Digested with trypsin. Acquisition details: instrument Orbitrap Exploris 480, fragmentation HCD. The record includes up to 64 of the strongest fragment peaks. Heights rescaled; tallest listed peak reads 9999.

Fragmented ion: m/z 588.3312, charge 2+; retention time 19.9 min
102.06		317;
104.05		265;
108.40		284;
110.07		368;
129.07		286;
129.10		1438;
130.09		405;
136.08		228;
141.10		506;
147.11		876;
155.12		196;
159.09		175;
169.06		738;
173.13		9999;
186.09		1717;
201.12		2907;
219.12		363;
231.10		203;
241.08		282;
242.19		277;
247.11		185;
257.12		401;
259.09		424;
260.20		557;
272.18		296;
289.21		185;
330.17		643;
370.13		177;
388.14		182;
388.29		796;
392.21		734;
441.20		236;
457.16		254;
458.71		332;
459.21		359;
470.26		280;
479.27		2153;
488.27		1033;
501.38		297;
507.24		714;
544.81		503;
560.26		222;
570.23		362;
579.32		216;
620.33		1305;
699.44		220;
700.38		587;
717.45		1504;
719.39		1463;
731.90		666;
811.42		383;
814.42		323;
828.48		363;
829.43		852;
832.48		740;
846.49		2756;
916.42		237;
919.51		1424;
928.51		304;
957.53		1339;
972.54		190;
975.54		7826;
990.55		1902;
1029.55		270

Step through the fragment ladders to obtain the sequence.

Precursor m/z 588.3312 at 2+ works out to 1174.648 Da neutral mass.

Take water plus a proton (19.018) as the start and read the y series from the C-terminus:
y1 147.11: +128.09 = K
y2 260.20: +113.09 = L/I
y3 388.29: +128.09 = K
y4 501.38: +113.09 = L/I
y6 717.45: +216.07 = a mass that would fit D + T, or E + S
y7 846.49: +129.04 = E
y8 975.54: +129.05 = E
End of the y ladder to MH+: 200.12 = a mass that would fit L/I + S, or T + V

b series, N-terminal residue first, counted from a proton (1.007):
b2 201.12: +200.11 = a mass that would fit L/I + S, or T + V
b3 330.17: +129.05 = E
b4 459.21: +129.04 = E
b 1029.55: +570.34 = residues left unassigned
From the end of the b ladder to the whole peptide (MH+, less water): 128.09 = K

The steps fix {200.11}EE{216.07}LKLK, where a mass stands for residues that they leave open. Leu and Ile weigh the same, so both are written L.

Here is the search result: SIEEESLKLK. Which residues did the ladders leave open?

The gap of 200.11 is SI, calculated 200.116.
The gap of 216.07 is ES, calculated 216.075.
The whole peptide comes to 1174.645 Da, against 1174.648 measured.

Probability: 0.99
Annotated peaks:
y1 147.11
y2 260.20
y3 388.29
y4 501.38
y6 717.45
y7 846.49
y8 975.54
y8²⁺ 488.27
y9²⁺ 544.81
b2 201.12
b3 330.17
b4 459.21
b9 1029.55
y1-H2O 129.10
y1-NH3 130.09
y2-H2O 242.19
y6-H2O 699.44
y7-H2O 828.48
y8-H2O 957.53
y8-H2O²⁺ 479.27
b4-H2O 441.20
a2 173.13
int. EE-CO 231.10
int. EE-H2O 241.08
int. EE 259.09
int. EEE-H2O 370.13
int. EEE 388.14
Imm-E 102.06
Likely co-fragmented peptide: GQASLVLDGSTK (2+, m/z 588.32): b2 186.09, b3 257.12, y4 392.21, y5 507.24, y6 620.33, y7 719.39, y8 832.48, y9 919.51, y10 990.55